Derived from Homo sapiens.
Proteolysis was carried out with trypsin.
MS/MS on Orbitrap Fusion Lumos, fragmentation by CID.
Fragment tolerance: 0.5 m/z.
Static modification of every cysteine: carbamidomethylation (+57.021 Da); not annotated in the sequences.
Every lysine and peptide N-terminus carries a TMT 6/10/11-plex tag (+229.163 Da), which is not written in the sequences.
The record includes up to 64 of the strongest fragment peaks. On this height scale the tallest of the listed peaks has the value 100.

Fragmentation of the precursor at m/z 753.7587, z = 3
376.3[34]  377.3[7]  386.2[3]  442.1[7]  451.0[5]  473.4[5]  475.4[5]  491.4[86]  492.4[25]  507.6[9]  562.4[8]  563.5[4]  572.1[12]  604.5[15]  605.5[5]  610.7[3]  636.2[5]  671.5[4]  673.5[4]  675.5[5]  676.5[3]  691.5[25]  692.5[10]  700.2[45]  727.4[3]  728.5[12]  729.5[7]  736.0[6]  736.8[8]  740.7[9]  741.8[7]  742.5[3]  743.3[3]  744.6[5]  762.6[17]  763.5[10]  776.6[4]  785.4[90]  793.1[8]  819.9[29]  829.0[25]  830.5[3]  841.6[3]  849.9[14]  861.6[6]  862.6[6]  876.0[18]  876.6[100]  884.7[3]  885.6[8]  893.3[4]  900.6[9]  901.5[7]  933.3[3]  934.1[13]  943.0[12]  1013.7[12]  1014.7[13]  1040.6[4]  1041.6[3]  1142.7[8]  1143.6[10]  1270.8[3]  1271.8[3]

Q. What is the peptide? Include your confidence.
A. QAEAVTALEQQVASLDK, very strong, 99%

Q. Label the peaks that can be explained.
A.
376.3  y1
377.3  y1 M+1
473.4  y2-H2O
491.4  y2
492.4  y2 M+1
507.6  b8²⁺
572.1  b9²⁺
604.5  y3
605.5  y3 M+1
671.5  y10-H2O²⁺
673.5  y4-H2O
691.5  y4
692.5  y4 M+1
700.2  b11²⁺
728.5  b5
729.5  b5 M+1
740.7  b12-H2O²⁺
744.6  y5-H2O
762.6  y5
763.5  y5 M+1
785.4  b13²⁺
861.6  y6
876.0  b15-H2O²⁺
900.6  b7
1013.7  b8
1142.7  b9
1270.8  b10
1271.8  b10 M+1

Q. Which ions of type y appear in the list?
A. y1, y2, y3, y4, y5 and y6.

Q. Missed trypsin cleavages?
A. No missed cleavages.

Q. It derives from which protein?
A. Pericentrin (PCNT, O95613), residues 1456 to 1472.